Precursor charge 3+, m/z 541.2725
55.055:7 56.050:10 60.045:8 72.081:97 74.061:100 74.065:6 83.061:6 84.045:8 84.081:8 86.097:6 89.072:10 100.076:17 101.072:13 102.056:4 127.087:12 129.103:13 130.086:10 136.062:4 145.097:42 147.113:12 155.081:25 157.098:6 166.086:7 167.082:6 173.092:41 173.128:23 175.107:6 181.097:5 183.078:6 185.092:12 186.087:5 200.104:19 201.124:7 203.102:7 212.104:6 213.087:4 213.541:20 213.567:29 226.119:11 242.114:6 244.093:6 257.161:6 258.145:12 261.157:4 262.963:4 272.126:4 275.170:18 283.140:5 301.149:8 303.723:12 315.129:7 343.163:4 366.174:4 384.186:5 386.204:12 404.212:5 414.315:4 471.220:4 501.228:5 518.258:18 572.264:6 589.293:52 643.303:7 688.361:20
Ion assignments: y1 +K (147.11); y1 2+ (74.06); y2 +Q (275.17); y3 +E (404.21); y4 +N (518.26); y5 +A (589.29); y6 +V (688.36); b2 +AT (173.09); y1-H2O (129.10); y1-NH3 (130.09); y2-H2O (257.16); y2-NH3 (258.15); y3-H2O (386.20); y4-NH3 (501.23); y5-NH3 (572.26); b2-H2O (155.08); b3-H2O (226.12); b7-H2O (643.30); a2 (145.10); int TV-CO (173.13); int TT-CO (175.11); int TT-H2O (185.09); int AN (186.09); int AQ (200.10); int TV (201.12); int TT (203.10); int NE (244.09); int TAQ-H2O (283.14); int TAQ (301.15); int ANE (315.13); immonium S (60.05); immonium V (72.08); immonium E-H2O (84.05); immonium K-NH3 (84.08); immonium Q (101.07); immonium E (102.06)
Proposed sequence: ATAQTTSATTVANEQK (fairly high)
Theoretical neutral mass: 1620.7955 Da
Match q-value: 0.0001
From protein: Exopolysaccharide export protein/domain GumC/Wzc1 (GumC) (R53137_KAKDMLNK_00104, A0ABN9YNG7)
Position in protein: 2690-2705
Protein's organism: Fructobacillus tropaeoli
Measured neutral mass: 1620.796 Da

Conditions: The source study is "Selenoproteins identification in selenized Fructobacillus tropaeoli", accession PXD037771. Species: Fructobacillus tropaeoli. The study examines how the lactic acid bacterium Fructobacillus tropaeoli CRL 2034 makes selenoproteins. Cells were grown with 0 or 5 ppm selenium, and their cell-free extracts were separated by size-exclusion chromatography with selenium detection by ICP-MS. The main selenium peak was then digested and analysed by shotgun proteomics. Conditions of this sample: strain: CRL 2034; material: cell-free extract; medium: MRSf; time: 24 h growth; extract: size-exclusion chromatography selenium peak fraction, trypsin digest. Digested with trypsin. Fragmentation was carried out by HCD, with Q Exactive HF as the instrument.